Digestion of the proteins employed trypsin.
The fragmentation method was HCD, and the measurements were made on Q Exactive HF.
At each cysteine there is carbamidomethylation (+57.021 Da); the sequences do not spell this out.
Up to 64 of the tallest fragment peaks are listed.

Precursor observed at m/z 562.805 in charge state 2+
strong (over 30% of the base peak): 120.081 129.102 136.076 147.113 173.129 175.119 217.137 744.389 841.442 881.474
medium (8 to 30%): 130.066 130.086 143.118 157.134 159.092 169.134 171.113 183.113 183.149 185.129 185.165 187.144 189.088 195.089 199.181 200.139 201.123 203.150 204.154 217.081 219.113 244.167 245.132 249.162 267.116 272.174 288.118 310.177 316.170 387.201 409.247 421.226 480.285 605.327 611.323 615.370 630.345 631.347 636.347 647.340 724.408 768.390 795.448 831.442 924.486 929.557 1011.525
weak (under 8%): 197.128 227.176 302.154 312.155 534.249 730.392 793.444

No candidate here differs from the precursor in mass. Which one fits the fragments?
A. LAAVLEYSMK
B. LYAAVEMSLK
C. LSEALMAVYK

Answer: C, LSEALMAVYK.

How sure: confident
Marked peaks: 147.113: y1, 310.177: y2, 409.247: y3, 480.285: y4, 611.323: y5, 724.408: y6, 795.448: y7, 924.486: y8, 1011.525: y9, 201.123: b2, 129.102: y1-H2O, 130.086: y1-NH3, 183.113: b2-H2O, 312.155: b3-H2O, 173.129: a2, 288.118: internal SEA, 302.154: internal MAV, 316.170: internal ALM, 136.076: immonium Y